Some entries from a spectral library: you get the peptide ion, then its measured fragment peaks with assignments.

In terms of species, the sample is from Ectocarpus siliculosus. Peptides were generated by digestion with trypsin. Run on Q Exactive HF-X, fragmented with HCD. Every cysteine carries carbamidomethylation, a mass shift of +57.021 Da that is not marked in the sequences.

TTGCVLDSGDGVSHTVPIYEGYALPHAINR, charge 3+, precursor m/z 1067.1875
242.114	71	b3-H2O
277.151	69	?
289.162	56	y2
317.128	75	int. GCV
329.145	88	int. GDGV
354.202	114	y6++
374.207	54	int. PIY
392.156	64	?
402.247	63	y3
410.203	81	?
420.154	165	b4
428.214	91	?
473.284	91	y4
491.229	66	a5
501.213	78	b5-H2O
503.253	55	int. PIYE
519.224	121	b5
610.344	63	y5
614.295	78	b6-H2O
632.311	54	b6
702.356	72	y12++
707.394	999	y6
747.331	61	b7
794.371	79	?
807.427	220	y14++
820.480	202	y7
840.386	96	?
856.332	57	?
891.522	252	y8
907.456	57	?
937.402	70	?
955.407	105	?
1019.535	53	y18++
1020.024	55	?
1023.473	59	?
1033.488	64	?
1035.988	52	b20-H2O++
1050.490	101	?
1054.584	93	y9
1058.513	60	?
1097.576	108	y20++
1111.601	322	y10
1183.606	85	y22++
1218.604	59	y23-NH3++
1227.120	187	y23++
1240.638	207	y11
1272.585	59	?
1284.626	248	y24++
1328.614	51	?
1332.167	51	y25-H2O++
1341.160	292	y25++
1364.700	58	?
1384.609	60	?
1390.708	142	y26++
1391.689	141	?
1403.704	292	y12
1487.649	64	b15
1490.737	68	y28-NH3++
1499.221	79	y28++
1568.704	76	b16-H2O
1586.710	216	b16
1613.845	769	y14
1712.919	57	y15
1813.971	60	y16
Probability: 0.99

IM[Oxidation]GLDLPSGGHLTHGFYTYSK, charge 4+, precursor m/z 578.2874
171.113	263	?
175.119	243	?
180.102	879	?
183.150	186	?
185.092	133	?
197.129	214	b2-CH4SO
200.140	231	?
201.124	333	?
202.108	422	?
205.065	132	?
228.135	152	?
229.119	209	?
234.145	400	y2
249.124	138	?
261.126	251	b2
284.684	131	?
286.140	523	int. GLD
318.148	270	b3
322.186	157	?
397.209	178	y3
433.168	218	?
456.758	153	?
470.333	144	?
482.265	161	?
485.290	134	?
488.286	148	?
498.255	190	y4
546.259	549	b5
549.275	137	int. PSGGHL
551.261	249	?
565.273	337	?
570.312	127	?
595.346	130	b6-CH4SO
617.320	248	?
619.290	207	?
636.846	167	?
643.354	352	?
661.322	191	y5
678.358	510	?
734.355	308	y13++
746.359	534	?
760.881	157	?
761.378	197	?
769.362	146	y14-NH3++
777.871	530	y14++
782.862	136	?
817.396	262	y15-H2O++
826.396	999	y15++
831.421	188	?
849.393	130	?
859.454	226	?
865.411	256	y7
871.498	146	?
916.474	865	?
925.452	128	?
926.447	171	?
930.492	378	?
955.412	280	?
975.526	167	?
976.532	178	?
1002.468	160	y8
1041.489	186	?
1042.491	247	?
1103.516	249	y9
Probability: 0.99